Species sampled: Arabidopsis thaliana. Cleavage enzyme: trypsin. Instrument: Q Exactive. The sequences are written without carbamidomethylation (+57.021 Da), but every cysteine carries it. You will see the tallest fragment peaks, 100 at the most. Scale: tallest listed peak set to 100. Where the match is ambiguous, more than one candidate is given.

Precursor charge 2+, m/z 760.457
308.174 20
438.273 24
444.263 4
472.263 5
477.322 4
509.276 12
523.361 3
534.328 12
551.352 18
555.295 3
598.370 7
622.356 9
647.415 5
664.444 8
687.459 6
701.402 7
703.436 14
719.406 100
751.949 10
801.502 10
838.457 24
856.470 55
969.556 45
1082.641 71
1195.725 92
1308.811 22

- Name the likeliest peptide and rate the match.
  NPILLLHPLGGFTK, probability 99%

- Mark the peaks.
  y(5)	509.276
y(6)	622.356
y(7)	719.406
y(8)	856.470
y(9)	969.556
y(10)	1082.641
y(11)	1195.725
y(11)^2	598.370
y(12)	1308.811
y(13)^2	703.436
b(4)	438.273
b(5)	551.352
b(6)	664.444
b(7)	801.502
y(7)-18	701.402
y(8)-18	838.457
b(5)-17	534.328
b(6)-17	647.415
a(5)	523.361
p-17^2	751.949
int LLLH	477.322
int PILLLH	687.459